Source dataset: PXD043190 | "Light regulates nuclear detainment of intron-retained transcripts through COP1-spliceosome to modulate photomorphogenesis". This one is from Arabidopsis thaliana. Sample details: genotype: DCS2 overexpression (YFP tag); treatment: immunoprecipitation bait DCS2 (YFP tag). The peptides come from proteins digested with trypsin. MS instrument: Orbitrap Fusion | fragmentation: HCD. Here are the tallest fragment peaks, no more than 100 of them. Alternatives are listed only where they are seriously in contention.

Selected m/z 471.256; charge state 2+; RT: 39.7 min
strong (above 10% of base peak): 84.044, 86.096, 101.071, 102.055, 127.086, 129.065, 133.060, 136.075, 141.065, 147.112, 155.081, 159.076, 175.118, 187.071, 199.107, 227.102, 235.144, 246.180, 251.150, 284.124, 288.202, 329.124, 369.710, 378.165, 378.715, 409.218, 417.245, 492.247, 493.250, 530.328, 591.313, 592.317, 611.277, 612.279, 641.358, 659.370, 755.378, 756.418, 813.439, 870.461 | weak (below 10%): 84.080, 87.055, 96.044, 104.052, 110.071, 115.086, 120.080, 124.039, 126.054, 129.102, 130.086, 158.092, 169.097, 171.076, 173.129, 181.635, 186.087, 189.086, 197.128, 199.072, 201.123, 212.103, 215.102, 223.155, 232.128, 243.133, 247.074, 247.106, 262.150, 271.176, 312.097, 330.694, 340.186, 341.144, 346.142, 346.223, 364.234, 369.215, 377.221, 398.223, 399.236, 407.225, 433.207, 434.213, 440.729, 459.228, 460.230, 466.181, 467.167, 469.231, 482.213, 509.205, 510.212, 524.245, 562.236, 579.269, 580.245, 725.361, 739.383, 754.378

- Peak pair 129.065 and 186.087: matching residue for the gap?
  Spacing 57.022 -> glycine (G), residue mass 57.021.

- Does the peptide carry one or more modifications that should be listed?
  No, there is none to report.

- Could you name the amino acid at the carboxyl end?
  Residue: arginine (R).

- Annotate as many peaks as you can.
  - 175.118: y(1) +R
- 288.202: y(2) +I
- 417.245: y(3) +E
- 530.328: y(4) +I
- 659.370: y(5) +E
- 756.418: y(6) +P
- 378.715: y(6)^2+
- 813.439: y(7) +G
- 407.225: y(7)^2+
- 870.461: y(8) +G
- 129.065: b(2) +AG
- 186.087: b(3) +G
- 271.176: y(2)-NH3
- 399.236: y(3)-H2O
- 641.358: y(5)-H2O
- 369.710: y(6)-H2O^2+
- 398.223: y(7)-H2O^2+
- 101.071: a(2)
- 158.092: a(3)
- 127.086: int. GP-CO
- 155.081: int. GP
- 199.107: int. PE-CO
- 212.103: int. GGP
- 227.102: int. PE
- 243.133: int. EI
- 284.124: int. GPE
- 340.186: int. PEI
- 341.144: int. GGPE
- 469.231: int. PEIE
- 84.044: E-H2O immonium
- 86.096: L/I immonium
- 102.055: E immonium

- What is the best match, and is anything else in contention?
  1) AGGPEIEIR (confidence 0.99)

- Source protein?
  Protein DUF642 L-GALACTONO-1,4-LACTONE-RESPONSIVE GENE 1 (DGR1, Q9SSB7), residues 154 to 162 (other genes whose proteins hold it: 1).